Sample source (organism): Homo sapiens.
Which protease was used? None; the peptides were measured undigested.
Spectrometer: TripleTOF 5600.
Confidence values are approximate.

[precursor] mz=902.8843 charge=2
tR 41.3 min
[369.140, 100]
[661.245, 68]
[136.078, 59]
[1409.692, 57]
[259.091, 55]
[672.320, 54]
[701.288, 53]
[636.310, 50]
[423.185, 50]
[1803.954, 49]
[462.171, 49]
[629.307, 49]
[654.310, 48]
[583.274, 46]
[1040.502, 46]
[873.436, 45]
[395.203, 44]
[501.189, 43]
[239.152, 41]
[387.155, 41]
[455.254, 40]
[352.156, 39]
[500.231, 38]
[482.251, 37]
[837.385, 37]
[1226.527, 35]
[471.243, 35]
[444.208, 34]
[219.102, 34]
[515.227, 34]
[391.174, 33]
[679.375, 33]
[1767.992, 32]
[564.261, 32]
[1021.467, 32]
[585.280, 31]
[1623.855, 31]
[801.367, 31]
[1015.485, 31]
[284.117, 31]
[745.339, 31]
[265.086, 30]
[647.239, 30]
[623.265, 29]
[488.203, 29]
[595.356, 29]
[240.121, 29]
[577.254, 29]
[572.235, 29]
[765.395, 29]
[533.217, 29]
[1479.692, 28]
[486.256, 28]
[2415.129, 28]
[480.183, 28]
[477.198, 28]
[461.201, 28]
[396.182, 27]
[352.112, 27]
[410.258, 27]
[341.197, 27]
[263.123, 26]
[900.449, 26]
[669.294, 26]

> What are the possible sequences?
* EEQITAFEDYVQSMD (prob. 0.99)

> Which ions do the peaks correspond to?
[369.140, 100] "b3-H2O"
[661.245, 68] "?"
[136.078, 59] "imm Y"
[1409.692, 57] "?"
[259.091, 55] "b2"
[672.320, 54] "b6"
[701.288, 53] "?"
[636.310, 50] "?"
[423.185, 50] "?"
[1803.954, 49] "?"
[462.171, 49] "y4-H2O"
[629.307, 49] "?"
[654.310, 48] "b6-H2O"
[583.274, 46] "b5-H2O"
[1040.502, 46] "?"
[873.436, 45] "?"
[395.203, 44] "?"
[501.189, 43] "?"
[239.152, 41] "?"
[387.155, 41] "b3"
[455.254, 40] "?"
[352.156, 39] "?"
[500.231, 38] "b4"
[482.251, 37] "?"
[837.385, 37] "?"
[1226.527, 35] "b10"
[471.243, 35] "?"
[444.208, 34] "?"
[219.102, 34] "?"
[515.227, 34] "?"
[391.174, 33] "?"
[679.375, 33] "?"
[1767.992, 32] "?"
[564.261, 32] "?"
[1021.467, 32] "?"
[585.280, 31] "?"
[1623.855, 31] "?"
[801.367, 31] "b7-H2O"
[1015.485, 31] "?"
[284.117, 31] "?"
[745.339, 31] "?"
[265.086, 30] "y2"
[647.239, 30] "?"
[623.265, 29] "?"
[488.203, 29] "?"
[595.356, 29] "?"
[240.121, 29] "?"
[577.254, 29] "?"
[572.235, 29] "?"
[765.395, 29] "?"
[533.217, 29] "?"
[1479.692, 28] "?"
[486.256, 28] "?"
[2415.129, 28] "?"
[480.183, 28] "y4"
[477.198, 28] "?"
[461.201, 28] "?"
[396.182, 27] "?"
[352.112, 27] "y3"
[410.258, 27] "?"
[341.197, 27] "?"
[263.123, 26] "?"
[900.449, 26] "?"
[669.294, 26] "?"

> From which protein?
Elongation factor 1-beta (EEF1B2, P24534), residues 204 to 218.

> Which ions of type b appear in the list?
b2, b3, b4, b6 and b10.

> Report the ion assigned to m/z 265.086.
The peak at m/z 265.086 belongs to y2, i.e. the last 2 residues (MD), charge 1+.

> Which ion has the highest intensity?
Identity of m/z 369.140: b3-H2O - the first 3 residues (EEQ), charge 1+ after loss of water.